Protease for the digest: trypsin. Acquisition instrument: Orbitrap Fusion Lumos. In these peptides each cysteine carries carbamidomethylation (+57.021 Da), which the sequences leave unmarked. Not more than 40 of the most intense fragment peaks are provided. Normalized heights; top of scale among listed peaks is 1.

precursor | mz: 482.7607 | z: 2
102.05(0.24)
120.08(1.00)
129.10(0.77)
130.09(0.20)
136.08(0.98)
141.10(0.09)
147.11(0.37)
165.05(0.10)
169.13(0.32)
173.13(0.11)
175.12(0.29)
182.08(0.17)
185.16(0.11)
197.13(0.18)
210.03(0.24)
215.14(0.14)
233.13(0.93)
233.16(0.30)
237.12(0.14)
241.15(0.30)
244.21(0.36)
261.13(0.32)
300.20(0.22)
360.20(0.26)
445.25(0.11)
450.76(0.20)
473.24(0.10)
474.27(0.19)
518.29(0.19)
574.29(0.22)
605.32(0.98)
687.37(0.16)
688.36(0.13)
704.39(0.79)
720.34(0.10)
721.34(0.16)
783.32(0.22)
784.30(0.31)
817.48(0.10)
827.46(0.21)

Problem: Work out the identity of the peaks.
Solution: 147.11 (y(1)); 518.29 (y(6)); 605.32 (y(7)); 704.39 (y(8)); 817.48 (y(9)); 261.13 (b(2)); 360.20 (b(3)); 129.10 (y(1)-H2O); 130.09 (y(1)-NH3); 687.37 (y(8)-NH3); 197.13 (b(2)-CH4SO); 233.13 (a(2)); 450.76 (precursor-CH4SO++)

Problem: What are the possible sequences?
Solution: {"M[+15.9949]LVSGSGGIK": "confident, 99%"}

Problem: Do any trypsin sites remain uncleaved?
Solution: No site was missed.